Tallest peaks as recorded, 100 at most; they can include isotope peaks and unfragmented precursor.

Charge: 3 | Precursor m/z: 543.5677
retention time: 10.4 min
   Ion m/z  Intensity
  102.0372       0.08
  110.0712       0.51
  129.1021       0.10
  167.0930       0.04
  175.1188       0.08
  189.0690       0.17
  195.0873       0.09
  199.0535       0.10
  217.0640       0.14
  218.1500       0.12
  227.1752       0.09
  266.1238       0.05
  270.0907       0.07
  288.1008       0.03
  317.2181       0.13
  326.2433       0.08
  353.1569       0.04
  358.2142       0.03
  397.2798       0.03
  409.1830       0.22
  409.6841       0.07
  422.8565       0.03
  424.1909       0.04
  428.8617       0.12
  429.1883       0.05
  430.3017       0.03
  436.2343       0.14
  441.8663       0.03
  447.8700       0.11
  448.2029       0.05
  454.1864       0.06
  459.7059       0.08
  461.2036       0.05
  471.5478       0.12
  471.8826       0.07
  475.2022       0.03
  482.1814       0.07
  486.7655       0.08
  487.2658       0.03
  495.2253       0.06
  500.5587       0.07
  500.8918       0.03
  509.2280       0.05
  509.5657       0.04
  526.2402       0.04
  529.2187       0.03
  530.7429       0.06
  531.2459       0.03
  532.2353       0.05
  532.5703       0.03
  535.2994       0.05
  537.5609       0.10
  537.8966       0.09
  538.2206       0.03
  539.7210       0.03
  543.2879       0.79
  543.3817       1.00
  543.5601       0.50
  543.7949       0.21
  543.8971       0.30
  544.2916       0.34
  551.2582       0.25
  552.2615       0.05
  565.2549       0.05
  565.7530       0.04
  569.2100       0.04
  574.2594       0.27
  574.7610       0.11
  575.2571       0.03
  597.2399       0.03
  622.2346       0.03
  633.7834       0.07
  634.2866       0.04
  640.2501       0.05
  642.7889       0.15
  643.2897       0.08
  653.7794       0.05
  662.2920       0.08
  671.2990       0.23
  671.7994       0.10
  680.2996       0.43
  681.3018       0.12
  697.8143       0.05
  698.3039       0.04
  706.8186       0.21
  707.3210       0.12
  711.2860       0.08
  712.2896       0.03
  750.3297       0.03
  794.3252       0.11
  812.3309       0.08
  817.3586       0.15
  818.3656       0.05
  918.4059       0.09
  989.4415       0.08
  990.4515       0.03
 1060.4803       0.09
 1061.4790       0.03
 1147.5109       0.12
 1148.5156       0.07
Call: (+26)-CSAGHSAATHEDFNR
Confidence: 0.85
Calculated monoisotopic mass: 1627.6798 Da; Mass error: +0.9 ppm; Matched intensity: 59%; Cleavages seen: 13 of 14; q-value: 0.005; Source protein: N-acetylglucosamine-6-phosphate deacetylase (Amuc_0948, B2UQP5); Taxon: Akkermansia muciniphila; Measured neutral mass: 1627.681 Da
Assigned peaks:
175.1188	y1
436.2343	y3
551.2582	y4
680.2996	y5
817.3586	y6
409.1830	y6²⁺
918.4059	y7
459.7059	y7²⁺
989.4415	y8
495.2253	y8²⁺
1060.4803	y9
530.7429	y9²⁺
1147.5109	y10
574.2594	y10²⁺
642.7889	y11²⁺
671.2990	y12²⁺
447.8700	y12³⁺
706.8186	y13²⁺
471.5478	y13³⁺
750.3297	y14²⁺
500.5587	y14³⁺
217.0640	b2
288.1008	b3
482.1814	b5
569.2100	b6
640.2501	b7
711.2860	b8
812.3309	b9
475.2022	b10²⁺
539.7210	b11²⁺
597.2399	b12²⁺
662.2920	y5-H2O
565.2549	y10-H2O²⁺
633.7834	y11-H2O²⁺
697.8143	y13-H2O²⁺
698.3039	y13-NH3²⁺
199.0535	b2-H2O
270.0907	b3-H2O
622.2346	b7-H2O
794.3252	b9-H2O
102.0372	a1
189.0690	a2
454.1864	a5
537.5609	precursor-H2O³⁺
167.0930	int(GH-CO)
195.0873	int(GH)
266.1238	int(AGH)
353.1569	int(SAGH)
110.0712	imm. H
409.6841	y6²⁺ iso1
448.2029	y12³⁺ iso1
471.8826	y13³⁺ iso1
500.8918	y14³⁺ iso1
531.2459	y9²⁺ iso1
537.8966	precursor-H2O³⁺ iso1
552.2615	y4 iso1
565.7530	y10-H2O²⁺ iso1
574.7610	y10²⁺ iso1
634.2866	y11-H2O²⁺ iso1
643.2897	y11²⁺ iso1
671.7994	y12²⁺ iso1
681.3018	y5 iso1
707.3210	y13²⁺ iso1
712.2896	b8 iso1
818.3656	y6 iso1
990.4515	y8 iso1
1061.4790	y9 iso1
1148.5156	y10 iso1

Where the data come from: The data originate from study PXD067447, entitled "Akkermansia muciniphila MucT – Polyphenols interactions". The sample material stems from Akkermansia muciniphila ATCC BAA-835. Experimental condition: strain: MucT (ATCC BAA-835); material: cells; medium: basal medium; treatment: vehicle control; time: 21 h. Proteins were digested with trypsin. The instrument in this experiment was Orbitrap Exploris 480; ions were fragmented by HCD.